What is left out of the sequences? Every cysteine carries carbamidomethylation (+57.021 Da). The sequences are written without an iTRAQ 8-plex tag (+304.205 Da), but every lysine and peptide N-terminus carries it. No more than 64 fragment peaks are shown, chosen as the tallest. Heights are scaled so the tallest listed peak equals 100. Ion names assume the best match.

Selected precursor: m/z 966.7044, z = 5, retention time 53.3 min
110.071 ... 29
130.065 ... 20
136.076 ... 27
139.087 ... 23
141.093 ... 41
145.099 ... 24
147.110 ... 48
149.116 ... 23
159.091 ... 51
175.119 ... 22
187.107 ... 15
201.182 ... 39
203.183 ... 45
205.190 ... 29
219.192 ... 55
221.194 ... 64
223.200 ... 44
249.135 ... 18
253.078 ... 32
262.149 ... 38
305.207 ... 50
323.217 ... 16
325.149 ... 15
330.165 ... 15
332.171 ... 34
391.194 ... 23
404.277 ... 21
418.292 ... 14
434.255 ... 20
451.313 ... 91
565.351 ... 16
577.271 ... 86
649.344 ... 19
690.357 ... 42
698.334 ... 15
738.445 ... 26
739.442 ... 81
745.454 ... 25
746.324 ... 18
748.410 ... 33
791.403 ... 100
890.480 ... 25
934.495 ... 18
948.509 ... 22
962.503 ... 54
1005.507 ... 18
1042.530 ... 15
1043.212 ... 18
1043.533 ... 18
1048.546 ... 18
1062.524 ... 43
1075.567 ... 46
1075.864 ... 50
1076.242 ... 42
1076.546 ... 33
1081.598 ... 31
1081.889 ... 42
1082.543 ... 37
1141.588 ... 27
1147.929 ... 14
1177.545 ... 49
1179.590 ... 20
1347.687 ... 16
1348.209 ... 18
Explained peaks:
| m/z | ion |
|---|---|
| 175.119 | y1+ |
| 262.149 | y2+ |
| 391.194 | y3+ |
| 577.271 | y4+ |
| 690.357 | y5+ |
| 791.403 | y6+ |
| 890.480 | y7+ |
| 1005.507 | y8+ |
| 1062.524 | y9+ |
| 1177.545 | y10+ |
| 434.255 | b1+ |
| 649.344 | b3+ |
| 748.410 | b4+ |
| 934.495 | b5+ |
| 962.503 | b11++ |
| 1075.567 | b13++ |
| 1347.687 | b18++ |
| 1048.546 | b22+++ |
| 110.071 | imm H |
| 159.091 | imm W |
Leading candidate: ETNVWEGEQNKPEFVALNPQHSVPTLVDGDVTLWESR - 99%
Modified residues: only the fixed ones
Precursor error: +6.2 ppm
Matched intensity: 35%
Backbone bonds with an ion: 18 of 36
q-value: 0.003
Protein match: GST (Mitochondrion) (C7M84_014565, A0A3R7SMK5)
Protein positions: 84-120
Measured neutral mass: 4828.486 Da
Order not fixed by the main ion series: T2-N3, E6-K11, P12-E13, F14-N18, P19-S22, V23-V27

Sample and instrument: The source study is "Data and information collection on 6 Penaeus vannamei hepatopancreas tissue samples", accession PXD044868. The material is from Penaeus vannamei. The sample: material: hepatopancreas; treatment: white spot syndrome virus infection; time: 12 h post infection. Protein digestion was performed with trypsin. Spectrometer: Q Exactive HF.